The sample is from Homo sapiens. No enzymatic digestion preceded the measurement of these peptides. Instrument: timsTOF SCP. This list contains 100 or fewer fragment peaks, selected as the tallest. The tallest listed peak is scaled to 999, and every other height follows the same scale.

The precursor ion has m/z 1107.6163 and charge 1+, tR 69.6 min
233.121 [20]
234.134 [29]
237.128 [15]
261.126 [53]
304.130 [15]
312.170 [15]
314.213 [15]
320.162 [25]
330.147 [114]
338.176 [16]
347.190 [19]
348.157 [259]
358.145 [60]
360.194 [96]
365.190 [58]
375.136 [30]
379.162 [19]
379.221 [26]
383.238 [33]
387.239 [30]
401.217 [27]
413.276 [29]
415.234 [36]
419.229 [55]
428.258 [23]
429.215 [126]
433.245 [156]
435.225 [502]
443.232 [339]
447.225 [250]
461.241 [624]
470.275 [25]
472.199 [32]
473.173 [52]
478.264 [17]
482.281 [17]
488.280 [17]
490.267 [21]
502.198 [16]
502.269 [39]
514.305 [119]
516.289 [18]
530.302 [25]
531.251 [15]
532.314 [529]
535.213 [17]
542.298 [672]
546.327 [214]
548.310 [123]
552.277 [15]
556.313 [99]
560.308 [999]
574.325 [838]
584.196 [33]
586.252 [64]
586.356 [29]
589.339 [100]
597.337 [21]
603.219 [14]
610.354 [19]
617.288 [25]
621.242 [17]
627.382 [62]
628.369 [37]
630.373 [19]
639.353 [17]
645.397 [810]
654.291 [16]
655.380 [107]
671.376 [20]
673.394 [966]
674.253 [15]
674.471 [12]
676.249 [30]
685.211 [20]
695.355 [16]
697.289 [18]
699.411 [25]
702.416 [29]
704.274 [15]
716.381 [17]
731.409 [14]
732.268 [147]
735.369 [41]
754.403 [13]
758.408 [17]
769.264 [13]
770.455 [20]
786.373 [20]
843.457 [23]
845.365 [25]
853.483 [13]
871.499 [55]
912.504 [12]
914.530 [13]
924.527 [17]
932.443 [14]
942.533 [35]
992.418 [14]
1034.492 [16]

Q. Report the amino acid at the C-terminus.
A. F, phenylalanine.

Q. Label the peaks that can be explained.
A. 237.128 [y2 +AF], 338.176 [y3 +T], 435.225 [y4 +P], 548.310 [y5 +I], 360.194 [b3 +VPY], 447.225 [b4 +S], 560.308 [b5 +L], 673.394 [b6 +I], 770.455 [b7 +P], 871.499 [b8 +T], 942.533 [b9 +A], 320.162 [y3-18], 530.302 [y5-18], 542.298 [b5-18], 655.380 [b6-18], 853.483 [b8-18], 924.527 [b9-18], 419.229 [a4], 532.314 [a5], 645.397 [a6], 914.530 [a9], 314.213 [SLI internal], 330.147 [PYS-18 internal], 348.157 [PYS internal], 461.241 [PYSL internal], 574.325 [PYSLI internal], 671.376 [PYSLIP internal]

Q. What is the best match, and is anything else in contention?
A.
1) VPYSLIPTAF (very strong)

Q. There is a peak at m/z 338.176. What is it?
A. m/z 338.176 is assigned as y3, that is, the last 3 residues (TAF), charge 1+.

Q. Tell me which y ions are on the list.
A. y2, y3, y4 and y5.